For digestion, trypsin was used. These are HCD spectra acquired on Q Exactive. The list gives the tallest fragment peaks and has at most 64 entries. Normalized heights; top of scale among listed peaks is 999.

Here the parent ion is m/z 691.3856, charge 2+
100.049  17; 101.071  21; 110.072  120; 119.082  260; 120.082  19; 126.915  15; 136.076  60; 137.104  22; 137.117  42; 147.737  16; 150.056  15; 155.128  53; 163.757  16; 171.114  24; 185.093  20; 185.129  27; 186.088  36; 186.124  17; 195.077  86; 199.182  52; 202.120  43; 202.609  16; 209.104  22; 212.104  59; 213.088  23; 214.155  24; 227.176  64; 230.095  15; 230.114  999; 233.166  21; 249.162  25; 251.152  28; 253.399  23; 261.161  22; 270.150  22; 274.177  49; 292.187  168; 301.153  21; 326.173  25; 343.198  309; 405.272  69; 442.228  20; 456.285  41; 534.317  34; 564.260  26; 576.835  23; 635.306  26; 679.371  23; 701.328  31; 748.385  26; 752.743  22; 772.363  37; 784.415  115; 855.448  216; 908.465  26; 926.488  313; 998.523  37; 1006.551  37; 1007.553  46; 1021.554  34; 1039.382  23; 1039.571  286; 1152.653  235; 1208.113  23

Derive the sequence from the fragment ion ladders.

Precursor m/z 691.3856, charge 2+, neutral mass 1380.757 Da.

Here is the y series, read from the C-terminus and starting from water plus a proton (19.018):
y1 155.128: +136.110 = K(+8.01)
y2 292.187: +137.059 = H
y3 405.272: +113.085 = L/I
y4 534.317: +129.045 = E
y6 784.415: +250.098 = a gap consistent with S + Y
y7 855.448: +71.033 = A
y8 926.488: +71.040 = A
y9 1039.571: +113.083 = L/I
y10 1152.653: +113.082 = L/I
Remaining mass between the last y ion and MH+: 229.11 = a gap consistent with Q + T

b series, N-terminal residue first, counted from a proton (1.007):
b2 230.114: +229.107 = a gap consistent with Q + T
b3 343.198: +113.084 = L/I
b4 456.285: +113.087 = L/I

These singly charged ions give only part of the sequence: <gap 229.107>LLAA<gap 250.098>ELHK[+8.0142]. I and L are not distinguished.

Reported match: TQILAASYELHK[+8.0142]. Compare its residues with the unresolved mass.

Gap 229.107 -> TQ (229.106)
Gap 250.098 -> SY (250.095)
Whole peptide: calculated 1380.749 Da, measured 1380.757.

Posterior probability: 99%
Ions assigned: b2 (230.114), y8 (926.488), b3 (343.198), y9 (1039.571), y10 (1152.653), y7 (855.448), y2 (292.187), H immonium (110.072), y6 (784.415), y3 (405.272), internal IL (227.176), Y immonium (136.076), b2-H2O (212.104), y1 (155.128), internal IL-CO (199.182), y2-H2O (274.177), a2 (202.120), y1-H2O (137.117), b4 (456.285), y4 (534.317), y9-H2O (1021.554), internal LH (251.152), internal LA (185.129), y8-H2O (908.465), b3-NH3 (326.173), b2-NH3 (213.088), y5-H2O (679.371), y10²⁺ (576.835), Q immonium (101.071)